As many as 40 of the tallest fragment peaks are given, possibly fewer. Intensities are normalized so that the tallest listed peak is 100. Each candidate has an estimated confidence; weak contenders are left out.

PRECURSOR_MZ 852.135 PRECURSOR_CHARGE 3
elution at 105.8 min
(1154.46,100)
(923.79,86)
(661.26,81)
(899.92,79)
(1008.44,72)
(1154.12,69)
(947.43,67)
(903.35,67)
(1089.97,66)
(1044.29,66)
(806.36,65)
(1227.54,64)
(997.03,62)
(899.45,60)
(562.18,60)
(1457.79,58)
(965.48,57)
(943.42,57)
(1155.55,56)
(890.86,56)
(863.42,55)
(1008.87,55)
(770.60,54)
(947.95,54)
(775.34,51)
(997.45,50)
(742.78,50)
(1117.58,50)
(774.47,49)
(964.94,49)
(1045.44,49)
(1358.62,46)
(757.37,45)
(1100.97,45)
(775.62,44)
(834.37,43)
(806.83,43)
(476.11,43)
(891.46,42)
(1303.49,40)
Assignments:
562.18 → y5
661.26 → y6 +V
774.47 → y7 +L
903.35 → y8 +E
1117.58 → y10 +DV
742.78 → y14^2+
806.36 → y15^2+ +K
899.92 → y16^2+ +W
965.48 → y17^2+ +M
1008.44 → y18^2+ +S
1044.29 → y19^2+ +A
1100.97 → y20^2+ +I
757.37 → b8
943.42 → b9 +W
890.86 → b17^2+
947.43 → b18^2+ +L
997.03 → b19^2+ +V
1089.97 → b21^2+ +NA
1154.46 → b22^2+ +E
Peptide matches:
  IAVAIASMWKPLGVDVELVNAETK (99%)
Chemical formula: C116H192N28O34S | Calculated monoisotopic mass: 2553.3876 Da | Explained intensity: 52% | Bond coverage: 14 of 23 | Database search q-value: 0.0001 | Stretches of unproven order: I1-A4, P11-V14, D15-V16, N20-A21, T23-K24

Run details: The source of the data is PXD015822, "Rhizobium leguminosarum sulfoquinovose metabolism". The specimen is from Rhizobium cf. leguminosarum. The study examines how Rhizobium leguminosarum metabolises sulfoquinovose by comparing whole-cell proteomes of cultures grown with and without sulfoquinovose. Five biological replicates per growth condition were analysed by label-free quantification. The peptides come from proteins digested with trypsin. MS2 spectra: CID, acquired on LTQ Orbitrap Elite. Expect fragment mass errors of up to 0.5 m/z.